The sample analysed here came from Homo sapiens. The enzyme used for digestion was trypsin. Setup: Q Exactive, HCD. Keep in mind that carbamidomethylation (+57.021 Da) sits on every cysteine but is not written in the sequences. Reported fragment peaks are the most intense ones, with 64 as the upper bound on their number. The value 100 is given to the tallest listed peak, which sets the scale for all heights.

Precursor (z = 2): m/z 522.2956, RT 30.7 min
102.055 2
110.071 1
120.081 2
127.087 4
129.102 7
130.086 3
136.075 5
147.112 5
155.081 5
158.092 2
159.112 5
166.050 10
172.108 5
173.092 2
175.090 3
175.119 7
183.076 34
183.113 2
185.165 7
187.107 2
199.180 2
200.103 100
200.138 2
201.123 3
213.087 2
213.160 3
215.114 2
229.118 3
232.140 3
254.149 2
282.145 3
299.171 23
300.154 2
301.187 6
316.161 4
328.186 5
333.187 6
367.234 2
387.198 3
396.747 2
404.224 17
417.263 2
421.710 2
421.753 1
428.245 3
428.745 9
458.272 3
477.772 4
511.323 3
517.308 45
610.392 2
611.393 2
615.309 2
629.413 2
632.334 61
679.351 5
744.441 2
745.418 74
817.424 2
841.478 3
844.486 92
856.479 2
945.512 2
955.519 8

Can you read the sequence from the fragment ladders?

The neutral mass is 1042.577 Da for the 2+ precursor at m/z 522.2956.

y-ion ladder, read starting at the C-terminus, from H2O plus a proton (19.018):
y1 175.119: +156.101 = R
y2 232.140: +57.021 = G
y3 333.187: +101.047 = T
y4 404.224: +71.037 = A
y5 517.308: +113.084 = L/I
y6 632.334: +115.026 = D
y7 745.418: +113.084 = L/I
y8 844.486: +99.068 = V
Final y -> MH+: 199.10 = a gap that could be A + Q

The b series is read from the N-terminus and starts from a proton (1.007):
b2 200.103: +199.096 = a gap that could be A + Q
b3 299.171: +99.068 = V

Putting the steps together: <gap 199.096>VLDLATGR. This is not a full sequence. Leu and Ile weigh the same, so both are written L.

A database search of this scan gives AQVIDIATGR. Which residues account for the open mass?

Gap 199.096 -> AQ (199.096)
Calculated mass 1042.577 Da; observed 1042.577 Da.

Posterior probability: 0.99
Ion assignments:
ion	m/z
int(AT-H2O)	155.081
y1-NH3	158.092
a2	172.108
int(AT)	173.092
y1	175.119
b2-NH3	183.076
int(VI-CO)	185.165
b2	200.103
int(ID-CO)	201.123
int(VI)	213.160
y2-NH3	215.114
int(ID)	229.118
y2	232.140
b3-NH3	282.145
b3	299.171
int(DIA)	300.154
y3-NH3	316.161
int(VID)	328.186
y3	333.187
y4-NH3	387.198
y4	404.224
y9-H2O++	477.772
y5	517.308
y6-NH3	615.309
y6	632.334
y7	745.418
y8	844.486
y9-NH3	955.519